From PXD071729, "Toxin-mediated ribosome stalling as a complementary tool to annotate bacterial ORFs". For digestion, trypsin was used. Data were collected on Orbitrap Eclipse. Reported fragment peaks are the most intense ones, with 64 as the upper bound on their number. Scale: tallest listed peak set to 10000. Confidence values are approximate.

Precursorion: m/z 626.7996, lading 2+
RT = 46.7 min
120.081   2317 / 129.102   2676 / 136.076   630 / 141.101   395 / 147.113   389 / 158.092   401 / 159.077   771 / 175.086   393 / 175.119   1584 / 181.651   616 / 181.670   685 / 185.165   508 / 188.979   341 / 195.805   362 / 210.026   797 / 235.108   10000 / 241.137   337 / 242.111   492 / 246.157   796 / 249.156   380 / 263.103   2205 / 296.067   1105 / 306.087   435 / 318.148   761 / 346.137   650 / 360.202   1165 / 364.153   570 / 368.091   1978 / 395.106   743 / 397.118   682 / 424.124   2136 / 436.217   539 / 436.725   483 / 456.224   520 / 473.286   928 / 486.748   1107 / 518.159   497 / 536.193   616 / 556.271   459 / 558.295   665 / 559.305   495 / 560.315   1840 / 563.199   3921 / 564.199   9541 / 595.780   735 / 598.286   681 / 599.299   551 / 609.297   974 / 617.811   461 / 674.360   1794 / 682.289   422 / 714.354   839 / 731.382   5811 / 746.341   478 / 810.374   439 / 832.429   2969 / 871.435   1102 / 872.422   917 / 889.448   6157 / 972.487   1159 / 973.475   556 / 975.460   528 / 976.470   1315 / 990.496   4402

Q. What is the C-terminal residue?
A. R, arginine.

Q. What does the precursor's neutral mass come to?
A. First m/z − 1.00728, then × 2: 1251.585 Da.

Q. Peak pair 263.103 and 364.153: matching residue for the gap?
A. A gap of 101.050 fits threonine (T), residue mass 101.048.

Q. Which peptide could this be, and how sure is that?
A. DFTGTGNSLNAR
Estimated probability: 99%

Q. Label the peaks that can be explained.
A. 120.081 [imm. F], 158.092 [y1-NH3], 159.077 [int. TG], 175.119 [y1], 235.108 [a2], 246.157 [y2], 263.103 [b2], 346.137 [b3-H2O], 360.202 [y3], 364.153 [b3], 473.286 [y4], 486.748 [y10-H2O(2+)], 560.315 [y5], 674.360 [y6], 714.354 [y7-NH3], 731.382 [y7], 832.429 [y8], 871.435 [y9-H2O], 872.422 [y9-NH3], 889.448 [y9], 972.487 [y10-H2O], 973.475 [y10-NH3], 990.496 [y10]

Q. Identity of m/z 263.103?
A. m/z 263.103 is due to b2, that is, the first 2 residues (DF), charge 1+.